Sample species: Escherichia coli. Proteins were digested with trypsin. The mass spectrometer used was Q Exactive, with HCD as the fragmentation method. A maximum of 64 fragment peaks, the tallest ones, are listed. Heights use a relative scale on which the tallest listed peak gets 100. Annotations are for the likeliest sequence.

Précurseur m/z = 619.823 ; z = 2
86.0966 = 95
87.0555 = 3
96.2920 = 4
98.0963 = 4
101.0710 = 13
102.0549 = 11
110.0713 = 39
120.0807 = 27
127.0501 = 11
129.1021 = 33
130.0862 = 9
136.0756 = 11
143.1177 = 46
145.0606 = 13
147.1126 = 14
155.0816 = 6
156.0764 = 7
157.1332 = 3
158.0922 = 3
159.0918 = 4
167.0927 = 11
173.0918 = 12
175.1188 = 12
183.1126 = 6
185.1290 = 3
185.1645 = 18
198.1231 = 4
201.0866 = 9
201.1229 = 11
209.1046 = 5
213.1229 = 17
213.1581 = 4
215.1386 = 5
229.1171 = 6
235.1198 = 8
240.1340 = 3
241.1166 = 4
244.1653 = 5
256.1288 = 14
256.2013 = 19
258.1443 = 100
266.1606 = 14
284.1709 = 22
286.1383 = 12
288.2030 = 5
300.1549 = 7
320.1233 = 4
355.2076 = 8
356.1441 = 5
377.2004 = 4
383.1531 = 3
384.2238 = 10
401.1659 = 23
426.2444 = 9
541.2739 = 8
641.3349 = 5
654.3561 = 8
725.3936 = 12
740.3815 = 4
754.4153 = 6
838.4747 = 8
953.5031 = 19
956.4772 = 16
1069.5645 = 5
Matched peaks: 147.11 [y1 +K]; 284.17 [y2 +H]; 355.21 [y3 +A]; 426.24 [y4 +A]; 541.27 [y5 +D]; 654.36 [y6 +L]; 725.39 [y7 +A]; 838.47 [y8 +L]; 953.50 [y9 +D]; 286.14 [b2 +(cam)-DI]; 401.17 [b3 +D]; 129.10 [y1-H2O]; 130.09 [y1-NH3]; 266.16 [y2-H2O]; 383.15 [b3-H2O]; 145.06 [a1]; 258.14 [a2]; 157.13 [int(LA-CO)]; 185.13 [int(LA)]; 201.12 [int(ID-CO)]; 209.10 [int(AH)]; 229.12 [int(ID)]; 300.15 [int(DLA)]; 86.10 [L/I immonium]; 110.07 [H immonium]
Candidate: (cam)-DIDLALDAAHK
Est. probability: 55%
Alternative assignments: D(cam)IDLALDAAHK (prob. 10%)
The fragments leave the site open.
Precursor neutral mass: 1237.631 Da